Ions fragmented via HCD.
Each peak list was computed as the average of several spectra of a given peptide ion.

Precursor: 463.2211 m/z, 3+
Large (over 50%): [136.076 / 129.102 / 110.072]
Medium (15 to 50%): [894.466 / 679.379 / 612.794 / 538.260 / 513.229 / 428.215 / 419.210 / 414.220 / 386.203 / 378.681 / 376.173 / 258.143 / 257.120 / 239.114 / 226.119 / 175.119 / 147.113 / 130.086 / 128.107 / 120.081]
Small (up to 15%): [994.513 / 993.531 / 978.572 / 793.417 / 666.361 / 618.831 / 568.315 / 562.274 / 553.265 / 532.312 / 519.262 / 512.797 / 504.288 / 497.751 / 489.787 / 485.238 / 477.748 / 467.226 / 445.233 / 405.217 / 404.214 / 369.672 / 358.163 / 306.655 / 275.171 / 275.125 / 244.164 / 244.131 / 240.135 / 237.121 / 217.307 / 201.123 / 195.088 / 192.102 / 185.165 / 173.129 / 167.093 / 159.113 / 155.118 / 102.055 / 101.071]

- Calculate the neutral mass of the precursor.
  The neutral mass is 1386.641 Da, from (m/z − 1.00728) × 3.

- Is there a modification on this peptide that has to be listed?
  Negative.

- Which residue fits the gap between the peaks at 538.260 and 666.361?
  That is a gap of 128.101, so it matches lysine (K) (residue mass 128.095).

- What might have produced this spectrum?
  YTEEAQKAYER (0.99)

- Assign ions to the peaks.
    101.071 imm(Q)
  102.055 imm(E)
  136.076 imm(Y)
  175.119 y1
  237.121 a2
  467.226 y3
  497.751 y8++
  538.260 y4
  553.265 y9-H2O++
  562.274 y9++
  612.794 y10++
  666.361 y5
  994.513 y8

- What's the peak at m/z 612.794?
  Ion y10++ is the peak at m/z 612.794: the last 10 residues (TEEAQKAYER), charge 2+.

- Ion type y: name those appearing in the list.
  y1, y3, y4, y5, y8, y9 and y10.